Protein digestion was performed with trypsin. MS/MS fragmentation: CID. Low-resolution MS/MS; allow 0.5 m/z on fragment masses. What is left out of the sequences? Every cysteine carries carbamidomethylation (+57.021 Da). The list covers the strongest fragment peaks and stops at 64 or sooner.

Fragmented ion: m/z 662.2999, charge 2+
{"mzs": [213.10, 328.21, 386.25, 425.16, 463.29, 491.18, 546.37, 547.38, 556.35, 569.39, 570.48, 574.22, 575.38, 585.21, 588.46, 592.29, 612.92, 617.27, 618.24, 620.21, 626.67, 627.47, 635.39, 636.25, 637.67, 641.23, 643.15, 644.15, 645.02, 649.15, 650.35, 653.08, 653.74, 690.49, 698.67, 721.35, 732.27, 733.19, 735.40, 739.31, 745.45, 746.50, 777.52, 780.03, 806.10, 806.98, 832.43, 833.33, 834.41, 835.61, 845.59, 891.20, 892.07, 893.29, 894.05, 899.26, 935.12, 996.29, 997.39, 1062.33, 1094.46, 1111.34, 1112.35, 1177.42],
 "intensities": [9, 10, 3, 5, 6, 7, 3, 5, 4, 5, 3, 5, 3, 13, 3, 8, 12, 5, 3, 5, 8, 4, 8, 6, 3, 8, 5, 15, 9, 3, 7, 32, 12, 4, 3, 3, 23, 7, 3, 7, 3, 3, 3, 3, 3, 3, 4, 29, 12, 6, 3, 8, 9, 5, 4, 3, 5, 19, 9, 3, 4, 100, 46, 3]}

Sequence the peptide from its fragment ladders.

A precursor at m/z 662.2999 with charge 2+ means a neutral mass of 1322.585 Da.

Starting from water plus a proton (19.018), the y series reads from the C-terminus:
y(n) 425.16: +406.14 = residues not identified by this step
y(n) 585.21: +160.05 = C(+57.02)
y(n) 732.27: +147.06 = F
y(n) 833.33: +101.06 = T
y(n) 996.29: +162.96 = Y
y(n) 1111.34: +115.05 = D
Last y ion to MH+: 212.25 = a gap that fits D + P, or L/I + V (order open)

The b-ion series, read from the N-terminus, with a start of 1.007 (one proton):
b2 213.10: +212.09 = a gap that fits D + P, or L/I + V (order open)
b3 328.21: +115.11 = D
b4 491.18: +162.97 = Y
b5 592.29: +101.11 = T
b6 739.31: +147.02 = F
b7 899.26: +159.95 = C(+57.02)
b8 1062.33: +163.07 = Y
b9 1177.42: +115.09 = D
End of the b ladder to MH+ - H2O: 128.16 = K/Q

So far the sequence reads <gap 212.09>DYTFCYD(K/Q), with masses in place of the unread parts.

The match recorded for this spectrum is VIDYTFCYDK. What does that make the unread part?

212.09 = VI (calculated 212.152)
Whole peptide: calculated 1322.585 Da, measured 1322.585.

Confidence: 99%
Identified fragments: 425.16 [y3] | 585.21 [y4] | 732.27 [y5] | 833.33 [y6] | 996.29 [y7] | 1111.34 [y8] | 612.92 [y9^2+] | 213.10 [b2] | 328.21 [b3] | 491.18 [b4] | 592.29 [b5] | 739.31 [b6] | 899.26 [b7] | 1062.33 [b8] | 1177.42 [b9] | 1094.46 [y8-NH3] | 574.22 [b5-H2O] | 721.35 [b6-H2O] | 463.29 [a4] | 653.08 [p-H2O^2+] | 733.19 [y5 isotope] | 834.41 [y6 isotope] | 997.39 [y7 isotope] | 1112.35 [y8 isotope]